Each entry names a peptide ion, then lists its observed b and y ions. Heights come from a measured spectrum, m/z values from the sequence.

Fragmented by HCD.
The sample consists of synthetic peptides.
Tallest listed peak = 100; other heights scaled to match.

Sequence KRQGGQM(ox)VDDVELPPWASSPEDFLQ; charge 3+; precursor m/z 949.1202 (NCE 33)
147.08 100 y1
260.16 34 y2
508.75 5 b9²⁺
566.26 18 b10²⁺
615.80 6 b11²⁺
680.32 19 b12²⁺
736.86 29 b13²⁺
748.35 14 y6
785.39 11 b14²⁺
802.40 9 b7
833.91 5 b15²⁺
926.95 8 b16²⁺
962.47 9 b17²⁺
1049.50 13 b19²⁺
1131.52 7 b10
1373.64 11 y12
1472.72 7 b13

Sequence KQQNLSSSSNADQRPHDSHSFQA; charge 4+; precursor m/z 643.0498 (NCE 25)
218.11 36 y2
306.68 21 b5²⁺
350.19 38 b6²⁺
499.26 47 b4
537.76 23 b10²⁺
573.28 39 b11²⁺
595.26 62 y16³⁺
612.35 43 b5
624.27 32 y17³⁺
653.28 22 y18³⁺
699.38 32 b6
712.82 54 y12²⁺
748.34 52 y13²⁺
784.70 52 b21³⁺
805.36 81 y14²⁺
827.38 56 b22³⁺
848.87 84 y15²⁺
892.39 46 y16²⁺
935.91 100 y17²⁺
979.42 66 y18²⁺

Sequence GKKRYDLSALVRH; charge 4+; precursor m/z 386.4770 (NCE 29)
156.08 44 y1
156.59 1 y2²⁺
186.12 11 b2
206.13 11 y3²⁺
228.14 1 y6³⁺
235.66 2 b4²⁺
250.14 1 b6³⁺
262.67 23 y4²⁺
287.84 1 b7³⁺
298.19 9 y5²⁺
312.18 40 y2
314.22 1 b3
316.85 2 b8³⁺
317.20 2 b5²⁺
340.53 1 b9³⁺
341.70 8 y6²⁺
358.53 1 y9³⁺
374.71 24 b6²⁺
378.22 1 b10³⁺
398.25 3 y7²⁺
410.56 3 y10³⁺
411.24 100 b11³⁺
411.25 100 y3
431.25 17 b7²⁺
453.26 24 y11³⁺
455.76 1 y8²⁺
463.28 11 b12³⁺
470.32 1 b4
474.77 28 b8²⁺
495.96 1 y12³⁺
510.29 44 b9²⁺
524.33 30 y4
537.29 1 y9²⁺
566.83 6 b10²⁺
595.37 13 y5
615.34 1 y10²⁺
616.36 1 b11²⁺
679.39 1 y11²⁺
682.40 7 y6
748.41 3 b6
795.48 1 y7
861.49 1 b7
910.51 1 y8
948.53 1 b8
1019.56 2 b9

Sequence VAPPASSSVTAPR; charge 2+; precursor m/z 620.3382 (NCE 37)
171.11 3 b2
175.12 2 y1
268.17 1 b3
272.17 3 y2
343.21 2 y3
444.26 7 y4
486.76 33 y10²⁺
535.29 100 y11²⁺
543.32 4 y5
630.36 9 y6
717.39 10 y7
804.42 29 y8
875.46 26 y9
972.51 56 y10
1069.56 7 y11

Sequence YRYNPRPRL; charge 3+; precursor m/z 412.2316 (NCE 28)
132.10 4 y1
193.13 3 y3²⁺
288.20 1 y2
299.14 7 b4²⁺
319.71 21 y5²⁺
320.17 13 b2
376.73 7 y6²⁺
385.26 100 y3
425.72 30 b6²⁺
458.26 81 y7²⁺
474.25 4 b7²⁺
483.24 22 b3
597.28 58 b4
694.33 3 b5

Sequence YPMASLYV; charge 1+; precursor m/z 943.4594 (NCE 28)
261.12 32 b2
281.15 18 y2
392.16 29 b3
463.20 71 b4
550.23 45 b5
663.32 100 b6
780.40 16 y7
826.38 40 b7

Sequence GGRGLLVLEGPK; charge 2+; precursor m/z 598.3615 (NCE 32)
115.05 1 b2
147.11 11 y1
244.17 47 y2
271.15 10 b3
301.19 100 y3
327.21 2 b7²⁺
328.17 2 b4
383.75 2 b8²⁺
430.23 19 y4
441.26 3 b5
448.27 1 b9²⁺
476.78 1 b10²⁺
525.31 2 b11²⁺
541.34 2 y10²⁺
543.31 19 y5
554.34 11 b6
569.85 1 y11²⁺
642.38 10 y6
653.41 30 b7
755.47 11 y7
766.49 26 b8
868.55 10 y8
895.54 66 b9
925.57 15 y9
952.56 47 b10
1049.61 1 b11

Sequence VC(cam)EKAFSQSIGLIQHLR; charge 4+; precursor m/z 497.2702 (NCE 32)
175.12 20 y1
213.13 5 y3²⁺
260.11 20 b2
288.20 17 y2
333.71 23 y5²⁺
390.25 9 y6²⁺
418.76 56 y7²⁺
425.26 50 y3
475.30 20 y8²⁺
518.82 26 y9²⁺
519.24 3 b9²⁺
533.31 9 y14³⁺
553.32 80 y4
588.28 6 b5
626.36 8 y11²⁺
629.67 21 y16³⁺
666.40 60 y5
699.90 5 y12²⁺
735.41 9 y13²⁺
779.49 18 y6
799.46 7 y14²⁺
822.38 5 b7
836.51 100 y7
949.59 12 y8
1036.63 16 y9

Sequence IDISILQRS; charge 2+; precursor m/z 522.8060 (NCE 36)
229.12 34 b2
262.15 5 y2
342.20 4 b3
390.21 13 y3
429.23 4 b4
503.29 42 y4
542.32 1 b5
616.38 38 y5
703.41 100 y6
816.49 47 y7
931.52 47 y8

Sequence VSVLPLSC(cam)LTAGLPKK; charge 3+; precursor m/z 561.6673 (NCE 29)
147.11 2 y1
187.11 16 b2
275.21 1 y2
286.18 10 b3
307.21 1 y6²⁺
357.73 1 y7²⁺
372.26 10 y3
399.26 4 b4
485.34 1 y4
494.29 1 y9²⁺
496.31 1 b5
537.80 3 y10²⁺
542.37 4 y5
594.34 2 y11²⁺
609.40 1 b6
613.40 4 y6
642.87 100 y12²⁺
699.41 28 y13²⁺
714.45 8 y7
748.95 14 y14²⁺
792.46 16 y15²⁺
827.53 3 y8
856.46 1 b8
987.57 2 y9
1074.60 6 y10
1187.68 1 y11
1284.73 5 y12

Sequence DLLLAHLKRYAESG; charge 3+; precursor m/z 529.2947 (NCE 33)
163.07 5 y2
229.12 25 b2
292.11 1 y3
342.20 6 b3
363.15 1 y4
455.29 1 b4
462.25 1 y8²⁺
526.21 1 y5
526.32 1 b5
530.78 20 y9²⁺
566.30 28 y10²⁺
622.84 50 y11²⁺
647.89 1 b11²⁺
663.38 1 b6
679.38 100 y12²⁺
682.32 3 y6
712.41 2 b12²⁺
735.92 1 y13²⁺
755.92 1 b13²⁺
810.41 6 y7
923.49 6 y8
1060.55 2 y9
1131.59 2 y10